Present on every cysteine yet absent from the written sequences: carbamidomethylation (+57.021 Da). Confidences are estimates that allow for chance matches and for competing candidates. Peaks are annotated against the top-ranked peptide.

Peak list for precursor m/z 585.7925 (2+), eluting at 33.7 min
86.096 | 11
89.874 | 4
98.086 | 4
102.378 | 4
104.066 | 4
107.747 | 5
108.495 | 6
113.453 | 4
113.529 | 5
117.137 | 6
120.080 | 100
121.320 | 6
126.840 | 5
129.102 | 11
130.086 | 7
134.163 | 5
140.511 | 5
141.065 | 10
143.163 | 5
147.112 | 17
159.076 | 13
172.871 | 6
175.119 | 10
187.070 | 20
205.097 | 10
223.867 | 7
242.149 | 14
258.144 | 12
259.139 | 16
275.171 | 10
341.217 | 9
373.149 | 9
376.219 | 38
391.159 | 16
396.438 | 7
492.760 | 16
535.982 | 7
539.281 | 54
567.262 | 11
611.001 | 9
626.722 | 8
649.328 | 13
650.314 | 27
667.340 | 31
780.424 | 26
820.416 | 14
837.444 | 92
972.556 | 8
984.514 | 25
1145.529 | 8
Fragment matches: 120.080 -> Imm-F | 837.444 -> y7 | 539.281 -> y4 | 376.219 -> y3 | 667.340 -> y5 | 650.314 -> y5-NH3 | 780.424 -> y6 | 984.514 -> y8 | 187.070 -> b2 | 147.112 -> y1 | 492.760 -> y8++ | 391.159 -> b4 | 242.149 -> internal LQ | 820.416 -> y7-NH3 | 159.076 -> a2 | 649.328 -> y5-H2O | 258.144 -> y2-NH3 | 129.102 -> y1-H2O | 86.096 -> Imm-L/I | 205.097 -> internal FG | 275.171 -> y2 | 373.149 -> b4-H2O | 130.086 -> y1-NH3
Putative peptide: ADFGLQYTQK
Reliability: 0.99
Alternative assignments: none found
Mods: none; Elemental formula: C53H79N13O17; Theoretical neutral mass: 1169.5717 Da; Precursor error: -1.1 ppm; Matched intensity: 76%; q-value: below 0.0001; Observed mass: 1169.570 Da; Order not fixed by the main ion series: A1-D2

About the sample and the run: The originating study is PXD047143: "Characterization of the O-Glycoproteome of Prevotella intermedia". The sample comes from Prevotella intermedia ATCC 25611 = DSM 20706. Conditions of this sample: strain: ATCC 25611. Proteins were digested with trypsin. Spectra from Orbitrap Fusion Lumos.